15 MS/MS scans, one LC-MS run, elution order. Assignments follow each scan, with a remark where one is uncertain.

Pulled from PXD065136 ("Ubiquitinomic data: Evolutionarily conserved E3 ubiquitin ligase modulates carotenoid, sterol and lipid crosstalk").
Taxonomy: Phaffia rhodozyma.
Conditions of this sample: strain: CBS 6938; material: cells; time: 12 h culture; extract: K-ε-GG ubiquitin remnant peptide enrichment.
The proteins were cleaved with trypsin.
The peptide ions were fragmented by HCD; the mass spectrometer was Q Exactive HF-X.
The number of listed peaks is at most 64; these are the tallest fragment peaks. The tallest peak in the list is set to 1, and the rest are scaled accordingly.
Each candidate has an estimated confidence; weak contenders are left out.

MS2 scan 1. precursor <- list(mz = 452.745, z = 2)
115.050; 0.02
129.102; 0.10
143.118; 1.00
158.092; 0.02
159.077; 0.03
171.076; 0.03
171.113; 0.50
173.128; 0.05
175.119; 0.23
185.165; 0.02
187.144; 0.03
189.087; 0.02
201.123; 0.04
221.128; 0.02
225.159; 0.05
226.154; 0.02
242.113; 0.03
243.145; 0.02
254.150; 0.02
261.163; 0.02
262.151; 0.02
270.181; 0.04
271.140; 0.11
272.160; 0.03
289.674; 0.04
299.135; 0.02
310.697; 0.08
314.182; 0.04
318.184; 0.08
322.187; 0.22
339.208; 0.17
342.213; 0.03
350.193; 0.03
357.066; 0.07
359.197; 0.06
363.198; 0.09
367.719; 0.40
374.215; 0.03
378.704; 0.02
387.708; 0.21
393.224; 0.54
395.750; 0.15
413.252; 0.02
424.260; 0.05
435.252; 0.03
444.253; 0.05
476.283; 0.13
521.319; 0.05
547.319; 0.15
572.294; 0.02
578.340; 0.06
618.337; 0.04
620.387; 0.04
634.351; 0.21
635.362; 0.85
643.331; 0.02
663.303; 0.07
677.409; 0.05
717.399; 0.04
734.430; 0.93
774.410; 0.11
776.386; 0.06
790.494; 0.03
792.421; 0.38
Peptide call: KLC[+57.0215]WAAR
Posterior probability: 45%
Identified fragments: y1 175.119 | y5 663.303 | y6 776.386 | b2-NH3 225.159 | a3 374.215 | y1-NH3 158.092
Probable second peptide in the scan: IGTSALTSR (2+, m/z 453.26): b2 171.113 | y2 262.151 | b3 272.160 | y3 363.198 | y4 476.283 | y5 547.319 | y6 634.351 | y8 792.421

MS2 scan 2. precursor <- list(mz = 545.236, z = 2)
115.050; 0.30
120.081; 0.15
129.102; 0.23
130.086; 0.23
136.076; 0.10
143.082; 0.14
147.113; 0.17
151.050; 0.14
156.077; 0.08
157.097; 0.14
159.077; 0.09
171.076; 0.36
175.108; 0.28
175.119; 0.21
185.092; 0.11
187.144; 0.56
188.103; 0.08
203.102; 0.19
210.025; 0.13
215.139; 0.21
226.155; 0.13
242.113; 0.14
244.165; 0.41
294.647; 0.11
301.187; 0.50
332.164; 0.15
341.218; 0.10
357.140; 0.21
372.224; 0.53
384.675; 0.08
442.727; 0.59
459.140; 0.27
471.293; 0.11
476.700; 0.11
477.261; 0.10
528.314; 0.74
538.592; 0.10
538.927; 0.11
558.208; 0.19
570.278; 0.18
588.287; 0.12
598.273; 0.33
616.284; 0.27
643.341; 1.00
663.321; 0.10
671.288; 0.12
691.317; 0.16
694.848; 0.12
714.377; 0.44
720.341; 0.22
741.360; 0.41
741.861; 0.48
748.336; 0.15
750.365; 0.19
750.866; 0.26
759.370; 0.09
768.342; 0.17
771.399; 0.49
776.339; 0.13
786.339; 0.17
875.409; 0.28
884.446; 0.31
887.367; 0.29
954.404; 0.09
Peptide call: not identified

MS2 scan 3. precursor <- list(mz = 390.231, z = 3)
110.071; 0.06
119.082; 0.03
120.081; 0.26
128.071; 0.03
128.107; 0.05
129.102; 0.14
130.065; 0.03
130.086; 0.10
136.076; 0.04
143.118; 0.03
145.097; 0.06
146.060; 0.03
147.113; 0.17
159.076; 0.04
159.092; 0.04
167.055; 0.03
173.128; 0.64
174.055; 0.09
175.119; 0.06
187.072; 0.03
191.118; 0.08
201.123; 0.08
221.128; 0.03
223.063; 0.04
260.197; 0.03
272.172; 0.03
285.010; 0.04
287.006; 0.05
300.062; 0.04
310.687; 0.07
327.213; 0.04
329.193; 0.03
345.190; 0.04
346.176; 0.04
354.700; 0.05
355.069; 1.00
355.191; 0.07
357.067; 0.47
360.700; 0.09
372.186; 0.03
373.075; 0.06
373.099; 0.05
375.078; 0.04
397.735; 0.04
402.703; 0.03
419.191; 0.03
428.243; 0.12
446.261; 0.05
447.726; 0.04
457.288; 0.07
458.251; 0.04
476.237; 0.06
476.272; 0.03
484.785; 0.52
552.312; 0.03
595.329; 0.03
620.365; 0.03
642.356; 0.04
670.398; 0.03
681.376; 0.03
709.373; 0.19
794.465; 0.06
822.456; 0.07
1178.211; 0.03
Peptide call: not identified

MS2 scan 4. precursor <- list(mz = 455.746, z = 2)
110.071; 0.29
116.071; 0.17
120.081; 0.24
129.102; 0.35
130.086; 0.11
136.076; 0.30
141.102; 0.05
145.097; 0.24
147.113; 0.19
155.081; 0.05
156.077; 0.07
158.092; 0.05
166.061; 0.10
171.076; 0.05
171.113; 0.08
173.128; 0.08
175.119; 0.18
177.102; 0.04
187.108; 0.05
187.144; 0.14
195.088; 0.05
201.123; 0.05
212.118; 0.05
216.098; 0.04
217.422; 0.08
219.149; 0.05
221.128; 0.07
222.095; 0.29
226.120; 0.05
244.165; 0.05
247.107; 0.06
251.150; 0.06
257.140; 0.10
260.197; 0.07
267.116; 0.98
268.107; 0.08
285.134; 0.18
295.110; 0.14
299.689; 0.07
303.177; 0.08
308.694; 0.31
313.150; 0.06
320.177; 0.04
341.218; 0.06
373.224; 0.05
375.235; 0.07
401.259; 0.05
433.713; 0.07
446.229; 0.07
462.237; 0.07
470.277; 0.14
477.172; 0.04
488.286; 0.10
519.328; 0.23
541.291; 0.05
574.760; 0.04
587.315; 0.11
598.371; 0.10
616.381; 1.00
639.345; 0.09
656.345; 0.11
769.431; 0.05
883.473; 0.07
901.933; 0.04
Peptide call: MYPPFKK
Posterior probability: 25%
Identified fragments: y5 616.381 | a2 267.116 | y1-H2O 129.102 | y5(2+) 308.694 | Y immonium 136.076 | F immonium 120.081 | y4 519.328 | y1 147.113 | int. PPFK 470.277 | b2 295.110 | y1-NH3 130.086 | int. PFK 373.224

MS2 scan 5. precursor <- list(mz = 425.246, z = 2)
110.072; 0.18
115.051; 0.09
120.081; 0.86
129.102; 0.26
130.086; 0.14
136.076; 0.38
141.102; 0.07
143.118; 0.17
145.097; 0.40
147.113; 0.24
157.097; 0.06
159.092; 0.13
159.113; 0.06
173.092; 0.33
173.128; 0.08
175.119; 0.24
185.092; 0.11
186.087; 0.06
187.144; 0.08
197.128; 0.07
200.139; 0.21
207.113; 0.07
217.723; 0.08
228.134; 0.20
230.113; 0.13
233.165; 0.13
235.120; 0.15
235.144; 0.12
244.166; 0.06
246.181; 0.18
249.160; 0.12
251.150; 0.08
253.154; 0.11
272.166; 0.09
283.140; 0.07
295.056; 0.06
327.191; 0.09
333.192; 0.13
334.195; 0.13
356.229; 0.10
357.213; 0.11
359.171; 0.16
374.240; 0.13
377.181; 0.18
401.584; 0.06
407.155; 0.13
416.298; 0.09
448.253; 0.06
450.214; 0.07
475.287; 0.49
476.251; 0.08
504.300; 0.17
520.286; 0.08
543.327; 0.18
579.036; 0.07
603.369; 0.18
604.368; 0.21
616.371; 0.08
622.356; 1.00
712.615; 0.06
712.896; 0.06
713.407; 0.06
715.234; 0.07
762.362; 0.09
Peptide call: GGIFTQVK
Posterior probability: 95%
Formula: C39H64N10O11
Calculated mass: 848.4756 Da
Bond coverage: 6 of 7
From protein: Ubiquitin-activating enzyme E1 1 (A0A0F7SY68)
Protein positions: 252-259
Stretches of unproven order: none
Identified fragments: y5 622.356 | F immonium 120.081 | y4 475.287 | y1-H2O 129.102 | y1 147.113 | a3 200.139 | b3 228.134 | y2 246.181 | int. FTQ 377.181 | int. FTQ-H2O 359.171 | y1-NH3 130.086 | y3 374.240 | y3-NH3 357.213 | y3-H2O 356.229 | b2 115.051 | b5 476.251 | a5 448.253

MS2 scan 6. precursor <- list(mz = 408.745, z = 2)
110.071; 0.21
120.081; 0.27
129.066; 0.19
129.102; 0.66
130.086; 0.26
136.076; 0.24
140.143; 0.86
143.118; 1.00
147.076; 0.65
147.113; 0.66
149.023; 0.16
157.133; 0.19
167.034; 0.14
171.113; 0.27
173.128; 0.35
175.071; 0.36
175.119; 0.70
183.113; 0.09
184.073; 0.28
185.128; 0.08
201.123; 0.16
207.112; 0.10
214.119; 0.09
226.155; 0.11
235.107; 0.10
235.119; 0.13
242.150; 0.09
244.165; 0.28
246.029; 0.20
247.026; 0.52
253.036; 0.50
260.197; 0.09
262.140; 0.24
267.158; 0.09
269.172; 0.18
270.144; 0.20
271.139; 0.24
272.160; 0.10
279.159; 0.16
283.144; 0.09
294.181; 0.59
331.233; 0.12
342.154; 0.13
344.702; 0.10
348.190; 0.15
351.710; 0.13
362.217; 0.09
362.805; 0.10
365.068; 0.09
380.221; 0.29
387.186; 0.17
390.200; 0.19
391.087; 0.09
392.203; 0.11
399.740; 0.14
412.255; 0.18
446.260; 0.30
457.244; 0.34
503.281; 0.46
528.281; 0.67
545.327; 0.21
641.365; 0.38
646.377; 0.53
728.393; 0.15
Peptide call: GLTVDALK
Posterior probability: 95%
Formula: C36H65N9O12
Calculated mass: 815.4753 Da
Bond coverage: 6 of 7
From protein: glutamate--tRNA ligase (A0A0F7SPM3)
Protein positions: 455-462
Stretches of unproven order: G1-L2
Identified fragments: a2 143.118 | y1-H2O 129.102 | y1 147.113 | y6 646.377 | y4 446.260 | a3 244.165 | b2 171.113 | y1-NH3 130.086 | y5 545.327 | int. TVDA 387.186 | precursor-H2O(2+) 399.740 | y3 331.233 | b3 272.160 | y2 260.197
Probable second peptide in the scan: SSLAYFK (2+, m/z 408.22): b2 175.071 | y2 294.181 | y3 457.244 | y4 528.281 | y5 641.365 | y6 728.393

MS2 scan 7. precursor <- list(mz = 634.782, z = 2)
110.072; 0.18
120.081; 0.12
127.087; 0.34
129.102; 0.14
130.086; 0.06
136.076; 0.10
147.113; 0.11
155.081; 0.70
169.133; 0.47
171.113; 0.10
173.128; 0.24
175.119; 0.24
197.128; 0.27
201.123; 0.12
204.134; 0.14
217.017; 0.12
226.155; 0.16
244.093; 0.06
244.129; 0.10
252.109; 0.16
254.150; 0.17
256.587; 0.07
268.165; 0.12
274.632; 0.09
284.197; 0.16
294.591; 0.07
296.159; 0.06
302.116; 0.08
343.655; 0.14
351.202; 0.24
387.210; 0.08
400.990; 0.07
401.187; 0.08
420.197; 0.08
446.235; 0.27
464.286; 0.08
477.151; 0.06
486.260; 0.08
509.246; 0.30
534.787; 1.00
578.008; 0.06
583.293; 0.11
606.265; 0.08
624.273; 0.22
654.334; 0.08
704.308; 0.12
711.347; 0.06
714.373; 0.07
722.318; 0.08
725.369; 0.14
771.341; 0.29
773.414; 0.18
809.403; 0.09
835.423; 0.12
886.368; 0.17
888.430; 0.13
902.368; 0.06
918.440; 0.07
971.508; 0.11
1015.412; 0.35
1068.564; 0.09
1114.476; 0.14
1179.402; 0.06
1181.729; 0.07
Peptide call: none found

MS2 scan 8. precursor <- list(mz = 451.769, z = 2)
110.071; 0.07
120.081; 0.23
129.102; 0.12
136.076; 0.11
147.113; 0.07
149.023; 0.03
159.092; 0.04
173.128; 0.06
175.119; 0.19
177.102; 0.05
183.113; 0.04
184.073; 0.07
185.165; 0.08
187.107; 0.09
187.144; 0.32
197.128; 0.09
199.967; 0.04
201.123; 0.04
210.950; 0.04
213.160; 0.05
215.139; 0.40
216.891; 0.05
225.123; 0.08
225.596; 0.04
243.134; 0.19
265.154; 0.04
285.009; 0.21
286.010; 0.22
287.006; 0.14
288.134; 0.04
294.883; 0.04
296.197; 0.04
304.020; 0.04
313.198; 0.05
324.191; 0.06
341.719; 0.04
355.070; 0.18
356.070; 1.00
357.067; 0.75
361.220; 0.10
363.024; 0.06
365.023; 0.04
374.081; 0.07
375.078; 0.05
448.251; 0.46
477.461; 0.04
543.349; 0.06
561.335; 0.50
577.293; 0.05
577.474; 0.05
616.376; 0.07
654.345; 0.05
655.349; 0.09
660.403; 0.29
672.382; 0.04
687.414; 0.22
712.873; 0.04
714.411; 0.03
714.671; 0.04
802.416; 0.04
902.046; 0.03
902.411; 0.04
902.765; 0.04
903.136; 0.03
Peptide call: ELVLSSVR
Posterior probability: 90%
Formula: C39H71N11O13
Calculated mass: 901.5233 Da
Bond coverage: 5 of 7
From protein: 3'(2'),5'-bisphosphate nucleotidase (A0A0F7SYF3)
Protein positions: 403-410
Stretches of unproven order: E1-L2, S6-V7
Identified fragments: y5 561.335 | y4 448.251 | a2 215.139 | y6 660.403 | y1 175.119 | b2 243.134 | y3 361.220 | b2-H2O 225.123 | b3-H2O 324.191

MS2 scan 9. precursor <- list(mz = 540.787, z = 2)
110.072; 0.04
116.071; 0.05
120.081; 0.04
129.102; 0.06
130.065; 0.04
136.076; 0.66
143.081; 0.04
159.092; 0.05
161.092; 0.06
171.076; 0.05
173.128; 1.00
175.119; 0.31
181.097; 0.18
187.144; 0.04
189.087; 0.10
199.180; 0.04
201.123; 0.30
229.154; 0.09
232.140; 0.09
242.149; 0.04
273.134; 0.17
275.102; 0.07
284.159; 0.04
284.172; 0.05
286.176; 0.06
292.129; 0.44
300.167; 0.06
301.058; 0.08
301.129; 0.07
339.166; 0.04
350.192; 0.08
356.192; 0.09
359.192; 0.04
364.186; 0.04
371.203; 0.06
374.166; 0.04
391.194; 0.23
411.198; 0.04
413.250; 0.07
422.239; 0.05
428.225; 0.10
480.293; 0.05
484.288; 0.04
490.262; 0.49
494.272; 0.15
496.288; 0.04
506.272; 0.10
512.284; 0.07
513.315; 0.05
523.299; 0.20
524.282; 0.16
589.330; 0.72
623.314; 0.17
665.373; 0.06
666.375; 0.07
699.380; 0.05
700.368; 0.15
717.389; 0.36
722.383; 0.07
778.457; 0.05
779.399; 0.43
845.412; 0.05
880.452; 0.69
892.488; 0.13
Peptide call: SIYQVVTDR
Posterior probability: 95%
Formula: C47H77N13O16
Calculated mass: 1079.5611 Da
Bond coverage: 6 of 8
Stretches of unproven order: S1-I2, T7-D8
Identified fragments: a2 173.128 | y5 589.330 | y7 880.452 | Y immonium 136.076 | y4 490.262 | int. YQ 292.129 | y6 717.389 | y1 175.119 | b2 201.123 | y3 391.194 | y6-NH3 700.368 | y6-H2O(2+) 350.192 | y6-H2O 699.380 | y3-NH3 374.166 | b3 364.186

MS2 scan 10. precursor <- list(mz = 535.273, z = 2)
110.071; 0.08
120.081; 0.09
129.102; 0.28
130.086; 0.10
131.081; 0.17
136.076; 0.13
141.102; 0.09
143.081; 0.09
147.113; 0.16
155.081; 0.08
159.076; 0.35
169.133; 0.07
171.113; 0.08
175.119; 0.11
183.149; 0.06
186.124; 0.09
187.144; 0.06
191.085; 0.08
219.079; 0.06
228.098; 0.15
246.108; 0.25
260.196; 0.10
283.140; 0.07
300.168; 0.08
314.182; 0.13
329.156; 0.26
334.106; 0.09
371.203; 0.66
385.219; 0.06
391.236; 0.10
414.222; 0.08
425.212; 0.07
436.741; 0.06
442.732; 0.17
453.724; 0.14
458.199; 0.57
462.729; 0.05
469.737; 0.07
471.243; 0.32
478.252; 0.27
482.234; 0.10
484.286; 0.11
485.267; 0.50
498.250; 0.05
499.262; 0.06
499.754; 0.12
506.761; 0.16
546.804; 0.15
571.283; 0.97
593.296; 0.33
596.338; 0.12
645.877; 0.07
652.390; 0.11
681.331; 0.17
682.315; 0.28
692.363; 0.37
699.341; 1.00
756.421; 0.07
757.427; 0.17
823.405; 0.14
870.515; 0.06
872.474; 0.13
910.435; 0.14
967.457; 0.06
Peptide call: unknown
A peptide near this m/z would explain some peaks: TGSMVSDMLK (2+, m/z 534.76): y1 147.113 | b2 159.076 | b3 246.108 | y2 260.196 | y3 391.236 | y5 593.296 | y6 692.363 | y7 823.405 | y8 910.435 | y9 967.457

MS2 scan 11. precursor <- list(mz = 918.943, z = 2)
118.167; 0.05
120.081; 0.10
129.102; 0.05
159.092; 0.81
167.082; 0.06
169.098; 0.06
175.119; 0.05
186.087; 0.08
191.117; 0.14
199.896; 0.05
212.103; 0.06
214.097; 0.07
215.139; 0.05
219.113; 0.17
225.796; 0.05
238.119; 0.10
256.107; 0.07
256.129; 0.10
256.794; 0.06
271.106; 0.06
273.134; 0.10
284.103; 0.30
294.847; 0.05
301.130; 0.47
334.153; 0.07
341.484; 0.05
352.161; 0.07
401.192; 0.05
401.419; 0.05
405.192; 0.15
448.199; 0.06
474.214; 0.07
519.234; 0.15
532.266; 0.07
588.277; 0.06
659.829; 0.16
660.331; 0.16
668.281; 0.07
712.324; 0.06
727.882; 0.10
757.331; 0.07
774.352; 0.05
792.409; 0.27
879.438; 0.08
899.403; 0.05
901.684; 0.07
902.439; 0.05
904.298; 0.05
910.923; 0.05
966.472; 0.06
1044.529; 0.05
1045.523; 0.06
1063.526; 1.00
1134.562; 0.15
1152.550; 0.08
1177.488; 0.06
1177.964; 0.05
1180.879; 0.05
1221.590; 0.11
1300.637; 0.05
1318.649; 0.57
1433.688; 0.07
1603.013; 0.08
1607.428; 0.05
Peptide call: no peptide assigned

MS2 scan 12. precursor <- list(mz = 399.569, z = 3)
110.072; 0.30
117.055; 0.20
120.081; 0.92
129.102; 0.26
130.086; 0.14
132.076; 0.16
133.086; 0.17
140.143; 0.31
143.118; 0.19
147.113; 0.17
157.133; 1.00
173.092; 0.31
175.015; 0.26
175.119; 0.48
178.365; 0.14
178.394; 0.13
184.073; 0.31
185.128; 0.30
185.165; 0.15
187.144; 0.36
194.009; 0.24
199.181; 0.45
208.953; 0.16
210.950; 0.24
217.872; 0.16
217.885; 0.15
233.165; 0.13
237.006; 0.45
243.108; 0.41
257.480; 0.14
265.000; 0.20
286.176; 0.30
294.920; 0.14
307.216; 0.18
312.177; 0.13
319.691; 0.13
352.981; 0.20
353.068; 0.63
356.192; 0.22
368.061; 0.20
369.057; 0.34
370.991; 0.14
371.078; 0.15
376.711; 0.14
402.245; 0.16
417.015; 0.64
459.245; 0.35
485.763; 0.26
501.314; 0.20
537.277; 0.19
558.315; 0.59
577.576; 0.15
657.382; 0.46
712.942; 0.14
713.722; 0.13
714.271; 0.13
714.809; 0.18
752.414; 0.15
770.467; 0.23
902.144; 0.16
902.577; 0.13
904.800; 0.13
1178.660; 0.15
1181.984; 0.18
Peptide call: ALNQLVVFHR
Posterior probability: 98%
Formula: C55H89N17O13
Calculated mass: 1195.6826 Da
Bond coverage: 7 of 9
From protein: tRNA (uracil-O(2)-)-methyltransferase (A0A0F7SY82)
Protein positions: 116-125
Stretches of unproven order: A1-L2, N3-Q4
Identified fragments: a2 157.133 | F immonium 120.081 | y4 558.315 | y1 175.119 | y5 657.382 | y3 459.245 | H immonium 110.072 | b2 185.128 | y6 770.467 | int. LNQ 356.192 | y2 312.177

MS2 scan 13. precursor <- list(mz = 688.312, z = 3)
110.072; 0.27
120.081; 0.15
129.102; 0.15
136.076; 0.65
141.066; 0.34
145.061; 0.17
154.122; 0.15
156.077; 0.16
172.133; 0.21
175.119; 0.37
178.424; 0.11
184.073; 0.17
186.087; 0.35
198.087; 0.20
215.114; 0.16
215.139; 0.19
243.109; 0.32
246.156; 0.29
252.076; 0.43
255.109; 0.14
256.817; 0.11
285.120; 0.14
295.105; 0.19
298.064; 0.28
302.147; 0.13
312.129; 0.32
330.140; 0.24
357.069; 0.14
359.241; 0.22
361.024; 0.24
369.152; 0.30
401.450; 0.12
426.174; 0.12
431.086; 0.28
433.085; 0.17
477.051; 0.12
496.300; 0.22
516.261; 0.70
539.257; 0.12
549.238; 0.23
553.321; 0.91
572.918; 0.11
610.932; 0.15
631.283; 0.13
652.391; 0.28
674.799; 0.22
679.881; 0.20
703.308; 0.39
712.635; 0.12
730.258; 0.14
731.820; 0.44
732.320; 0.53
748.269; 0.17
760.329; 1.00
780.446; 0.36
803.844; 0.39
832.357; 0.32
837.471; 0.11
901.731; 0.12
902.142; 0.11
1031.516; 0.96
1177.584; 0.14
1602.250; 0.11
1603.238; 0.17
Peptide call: unidentified

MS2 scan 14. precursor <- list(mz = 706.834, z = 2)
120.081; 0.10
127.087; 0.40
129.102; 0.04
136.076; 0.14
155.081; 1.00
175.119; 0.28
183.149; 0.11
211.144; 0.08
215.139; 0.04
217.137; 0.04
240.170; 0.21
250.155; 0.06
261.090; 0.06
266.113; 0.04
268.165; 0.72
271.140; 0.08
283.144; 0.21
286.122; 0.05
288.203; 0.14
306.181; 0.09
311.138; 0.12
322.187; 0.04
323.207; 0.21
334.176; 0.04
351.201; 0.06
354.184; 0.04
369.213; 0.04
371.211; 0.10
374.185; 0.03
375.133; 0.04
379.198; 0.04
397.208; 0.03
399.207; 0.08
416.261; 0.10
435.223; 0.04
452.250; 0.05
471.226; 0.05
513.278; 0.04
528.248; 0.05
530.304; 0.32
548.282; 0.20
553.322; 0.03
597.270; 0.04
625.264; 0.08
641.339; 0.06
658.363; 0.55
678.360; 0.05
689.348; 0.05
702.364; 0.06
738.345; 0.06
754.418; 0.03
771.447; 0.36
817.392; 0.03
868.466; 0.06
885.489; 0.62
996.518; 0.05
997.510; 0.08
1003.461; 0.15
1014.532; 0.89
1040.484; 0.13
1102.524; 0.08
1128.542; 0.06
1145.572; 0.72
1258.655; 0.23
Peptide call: YFVGEDGANVWR
Posterior probability: 60%
Identified fragments: y1 175.119 | a2 283.144 | y9 1003.461 | Y immonium 136.076 | b2 311.138 | F immonium 120.081 | y10 1102.524 | y6 702.364 | y7 817.392
Probable second peptide in the scan: GPLMENLQNQLR (2+, m/z 706.87): b2 155.081 | b3 268.165 | y2 288.203 | b4 399.207 | y3 416.261 | b5 528.248 | y4 530.304 | y5 658.363 | y6 771.447 | y7 885.489 | y8 1014.532 | y9 1145.572 | y10 1258.655

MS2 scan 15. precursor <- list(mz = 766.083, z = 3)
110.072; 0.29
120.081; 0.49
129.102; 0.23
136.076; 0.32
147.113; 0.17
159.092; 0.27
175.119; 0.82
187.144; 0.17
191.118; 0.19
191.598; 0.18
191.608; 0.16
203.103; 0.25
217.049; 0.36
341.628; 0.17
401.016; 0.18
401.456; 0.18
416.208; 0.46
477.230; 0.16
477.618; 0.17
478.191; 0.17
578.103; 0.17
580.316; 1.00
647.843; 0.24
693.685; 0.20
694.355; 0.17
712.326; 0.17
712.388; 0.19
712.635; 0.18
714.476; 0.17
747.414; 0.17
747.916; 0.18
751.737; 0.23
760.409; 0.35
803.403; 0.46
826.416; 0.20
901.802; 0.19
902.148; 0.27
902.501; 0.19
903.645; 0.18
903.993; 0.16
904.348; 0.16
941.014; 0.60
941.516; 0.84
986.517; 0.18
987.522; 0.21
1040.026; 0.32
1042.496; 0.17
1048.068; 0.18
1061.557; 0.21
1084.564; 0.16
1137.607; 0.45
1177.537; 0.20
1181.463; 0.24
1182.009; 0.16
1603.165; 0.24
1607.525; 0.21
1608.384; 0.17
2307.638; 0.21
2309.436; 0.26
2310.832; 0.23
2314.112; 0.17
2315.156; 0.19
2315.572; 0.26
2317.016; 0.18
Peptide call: C[+57.0215]VRPPIIVSDISRPEAMTVR
Posterior probability: 60%
Identified fragments: y10(2+) 580.316 | y17(2+) M+1 941.516 | y1 175.119 | y17(2+) 941.014 | y7 803.403 | b3 416.208 | b10 1137.607 | precursor-NH3(3+) 760.409 | b19(2+) 1061.557 | b13(2+) M+1 747.916 | b13(2+) 747.414